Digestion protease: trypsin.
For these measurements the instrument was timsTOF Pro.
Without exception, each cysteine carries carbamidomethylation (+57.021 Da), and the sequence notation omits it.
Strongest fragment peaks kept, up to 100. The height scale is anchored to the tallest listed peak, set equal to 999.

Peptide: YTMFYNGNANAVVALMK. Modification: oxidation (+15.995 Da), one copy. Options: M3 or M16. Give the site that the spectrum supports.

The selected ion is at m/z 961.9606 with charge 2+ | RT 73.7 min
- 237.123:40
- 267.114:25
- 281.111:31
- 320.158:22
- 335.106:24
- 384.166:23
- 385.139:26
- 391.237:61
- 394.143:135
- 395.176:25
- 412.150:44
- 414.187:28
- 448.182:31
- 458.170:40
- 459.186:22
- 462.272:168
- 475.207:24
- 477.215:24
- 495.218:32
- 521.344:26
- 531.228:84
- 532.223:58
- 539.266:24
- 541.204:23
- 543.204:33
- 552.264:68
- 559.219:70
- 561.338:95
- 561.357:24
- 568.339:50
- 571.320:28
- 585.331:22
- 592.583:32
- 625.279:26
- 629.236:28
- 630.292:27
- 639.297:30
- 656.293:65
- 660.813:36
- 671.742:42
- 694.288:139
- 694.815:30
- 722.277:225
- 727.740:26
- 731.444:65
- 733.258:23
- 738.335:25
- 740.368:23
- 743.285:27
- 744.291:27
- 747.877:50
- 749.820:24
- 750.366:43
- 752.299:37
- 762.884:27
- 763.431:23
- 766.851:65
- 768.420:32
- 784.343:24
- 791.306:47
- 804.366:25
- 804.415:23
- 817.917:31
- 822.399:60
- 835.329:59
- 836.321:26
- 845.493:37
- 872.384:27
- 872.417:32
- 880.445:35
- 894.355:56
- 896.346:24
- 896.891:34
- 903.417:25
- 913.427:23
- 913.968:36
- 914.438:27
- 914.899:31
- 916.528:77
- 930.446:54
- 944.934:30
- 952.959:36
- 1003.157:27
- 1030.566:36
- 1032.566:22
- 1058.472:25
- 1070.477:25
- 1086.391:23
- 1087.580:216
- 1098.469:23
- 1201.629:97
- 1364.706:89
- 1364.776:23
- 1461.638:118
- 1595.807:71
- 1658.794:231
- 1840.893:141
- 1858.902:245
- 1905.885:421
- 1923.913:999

The site turns out to be M3: YTM(+15.99)FYNGNANAVVALMK. M3 accounts for y4 at 462.272, b5 at 722.277 and y11 at 1087.580, which M16 cannot do.

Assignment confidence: 0.99
Peak identities:
- a2, 237.123
- y3, 391.237
- b3-H2O, 394.143
- b3, 412.150
- internal M(+15.99)FY, 458.170
- y4, 462.272
- b4-CH4SO, 495.218
- a4, 531.228
- b4-H2O, 541.204
- b4, 559.219
- y5, 561.338
- a5, 694.288
- b5, 722.277
- y7, 731.444
- y14-NH3++, 747.877
- b6, 836.321
- y8, 845.493
- y9, 916.528
- precursor-H2O++, 952.959
- y10, 1030.566
- y11, 1087.580
- y12, 1201.629
- y13, 1364.706
- b13, 1461.638
- y15, 1658.794